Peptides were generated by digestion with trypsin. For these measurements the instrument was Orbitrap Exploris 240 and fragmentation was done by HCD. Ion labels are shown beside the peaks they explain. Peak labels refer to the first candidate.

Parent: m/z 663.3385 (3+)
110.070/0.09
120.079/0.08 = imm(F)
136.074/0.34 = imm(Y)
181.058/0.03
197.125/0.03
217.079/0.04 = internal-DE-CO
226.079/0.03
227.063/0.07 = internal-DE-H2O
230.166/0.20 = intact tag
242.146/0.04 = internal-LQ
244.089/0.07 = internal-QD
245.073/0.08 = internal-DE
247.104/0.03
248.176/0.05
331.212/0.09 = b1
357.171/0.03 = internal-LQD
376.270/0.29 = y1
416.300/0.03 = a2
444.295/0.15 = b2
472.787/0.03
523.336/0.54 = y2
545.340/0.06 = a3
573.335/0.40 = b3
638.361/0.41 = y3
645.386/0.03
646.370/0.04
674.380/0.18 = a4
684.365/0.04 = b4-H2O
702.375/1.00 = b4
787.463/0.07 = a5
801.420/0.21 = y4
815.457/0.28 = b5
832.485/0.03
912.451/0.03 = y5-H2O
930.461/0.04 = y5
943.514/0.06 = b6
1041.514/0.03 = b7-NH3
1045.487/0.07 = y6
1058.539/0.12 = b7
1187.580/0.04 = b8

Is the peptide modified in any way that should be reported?
Modified: yes (a TMT 6/10/11-plex tag on the N-terminus and a TMT 6/10/11-plex tag on K12).

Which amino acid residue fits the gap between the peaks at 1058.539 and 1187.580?
The distance between the peaks is 129.041, which fits the residue mass of glutamate (E), 129.043.

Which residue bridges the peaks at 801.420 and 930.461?
The residue mass of glutamate (E) is 129.043, which matches the gap of 129.041.

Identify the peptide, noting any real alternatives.
(tmt)-TLEELQDEYDFK(tmt) (prob. 99%)